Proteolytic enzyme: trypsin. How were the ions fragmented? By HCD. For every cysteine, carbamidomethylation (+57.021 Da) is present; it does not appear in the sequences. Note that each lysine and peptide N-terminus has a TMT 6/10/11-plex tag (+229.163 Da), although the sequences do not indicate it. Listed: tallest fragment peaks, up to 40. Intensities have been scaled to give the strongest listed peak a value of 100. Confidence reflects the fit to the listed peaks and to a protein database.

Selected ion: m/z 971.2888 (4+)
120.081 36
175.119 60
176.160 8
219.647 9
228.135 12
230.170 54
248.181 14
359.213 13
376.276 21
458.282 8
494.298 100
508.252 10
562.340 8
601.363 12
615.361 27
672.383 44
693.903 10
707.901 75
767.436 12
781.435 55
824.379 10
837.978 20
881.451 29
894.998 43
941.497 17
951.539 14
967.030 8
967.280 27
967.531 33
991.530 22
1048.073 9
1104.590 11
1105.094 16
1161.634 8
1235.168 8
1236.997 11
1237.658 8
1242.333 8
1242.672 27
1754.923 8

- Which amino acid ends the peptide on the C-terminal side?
  R, arginine.

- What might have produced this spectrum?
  {"EVKGDLENAFLNLVQCIQNKPLYFADR": "firm"}

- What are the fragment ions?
  120.081 (Imm-F), 175.119 (y1), 228.135 (internal-LN), 230.170 (intact tag), 359.213 (b1), 458.282 (b2), 494.298 (b5^2), 508.252 (y4), 615.361 (b7^2), 672.383 (b8^2), 707.901 (b9^2), 781.435 (b10^2), 837.978 (b11^2), 881.451 (y7), 894.998 (b12^2), 941.497 (y13^2), 951.539 (b13^2), 967.030 (precursor-NH3^4), 967.280 (precursor-NH3^4 13C), 967.531 (precursor-NH3^4 13C2), 1104.590 (y16^2), 1105.094 (y16^2 13C)

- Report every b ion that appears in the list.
  b1, b2, b5, b7, b8, b9, b10, b11, b12 and b13.